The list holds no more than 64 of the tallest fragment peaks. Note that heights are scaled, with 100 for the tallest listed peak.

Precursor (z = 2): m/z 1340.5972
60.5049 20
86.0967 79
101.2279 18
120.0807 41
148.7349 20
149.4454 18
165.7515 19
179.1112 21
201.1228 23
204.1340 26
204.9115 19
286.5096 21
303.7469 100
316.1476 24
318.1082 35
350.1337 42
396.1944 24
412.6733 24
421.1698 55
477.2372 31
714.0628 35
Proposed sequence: ISDFAMDVYEEEVGLFNEDWSGK
Conf.: 0.60
Not ruled out: other - 0.40
Observed mass: 2679.180 Da
Peak labels:
ion	m/z
imm. L/I	86.0967
imm. F	120.0807
b2	201.1228
y2	204.1340
b3	316.1476
int. SDF	350.1337
int. SDFA	421.1698
y4	477.2372

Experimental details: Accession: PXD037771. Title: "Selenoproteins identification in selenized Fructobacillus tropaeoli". Organism of origin: Fructobacillus tropaeoli. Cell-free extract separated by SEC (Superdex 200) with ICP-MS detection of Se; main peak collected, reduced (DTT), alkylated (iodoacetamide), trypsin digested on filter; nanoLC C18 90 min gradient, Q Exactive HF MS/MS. Conditions of this sample: strain: CRL 2034; material: cell-free extract; medium: MRSf; time: 24 h growth; extract: size-exclusion chromatography selenium peak fraction, trypsin digest. The digest was prepared with trypsin. Mass spectrometer Q Exactive HF, fragmentation HCD.